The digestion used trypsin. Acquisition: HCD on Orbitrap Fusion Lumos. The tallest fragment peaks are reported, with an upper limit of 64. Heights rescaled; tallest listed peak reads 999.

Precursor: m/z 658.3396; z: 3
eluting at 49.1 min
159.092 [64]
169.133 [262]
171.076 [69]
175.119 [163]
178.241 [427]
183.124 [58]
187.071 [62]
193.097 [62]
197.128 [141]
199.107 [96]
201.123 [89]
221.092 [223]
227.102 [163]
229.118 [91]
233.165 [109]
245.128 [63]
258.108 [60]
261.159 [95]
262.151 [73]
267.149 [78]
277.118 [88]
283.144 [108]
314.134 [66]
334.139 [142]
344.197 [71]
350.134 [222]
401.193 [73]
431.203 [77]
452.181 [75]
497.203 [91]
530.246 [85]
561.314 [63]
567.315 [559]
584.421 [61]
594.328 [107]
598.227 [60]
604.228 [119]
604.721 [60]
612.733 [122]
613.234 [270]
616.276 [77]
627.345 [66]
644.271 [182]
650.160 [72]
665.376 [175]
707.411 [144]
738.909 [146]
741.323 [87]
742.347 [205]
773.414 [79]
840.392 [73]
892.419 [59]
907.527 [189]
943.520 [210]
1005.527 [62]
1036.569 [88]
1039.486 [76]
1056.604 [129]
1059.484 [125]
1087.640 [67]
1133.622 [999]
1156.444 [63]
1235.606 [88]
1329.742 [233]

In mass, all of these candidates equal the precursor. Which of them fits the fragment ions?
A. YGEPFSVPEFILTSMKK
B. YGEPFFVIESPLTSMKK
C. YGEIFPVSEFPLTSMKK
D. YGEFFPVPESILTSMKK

Best fit: D

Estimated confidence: 0.99
Peak identities: {"1133.622": "y10+", "567.315": "y10++", "169.133": "int(PV-CO)", "1329.742": "y12+", "221.092": "b2+", "350.134": "b3+", "907.527": "y8+", "644.271": "b5+", "665.376": "y12++", "227.102": "int(PE)", "738.909": "y13++", "707.411": "y6+", "334.139": "int(GEF)", "197.128": "int(PV)", "594.328": "y5+", "199.107": "int(PE-CO)", "497.203": "b4+", "201.123": "int(SI)", "1036.569": "y9+", "277.118": "int(EF)", "741.323": "b6+", "616.276": "a5+", "840.392": "b7+", "344.197": "int(FPV)", "314.134": "int(PES)", "245.128": "int(FP)", "187.071": "int(GE)", "193.097": "a2+"}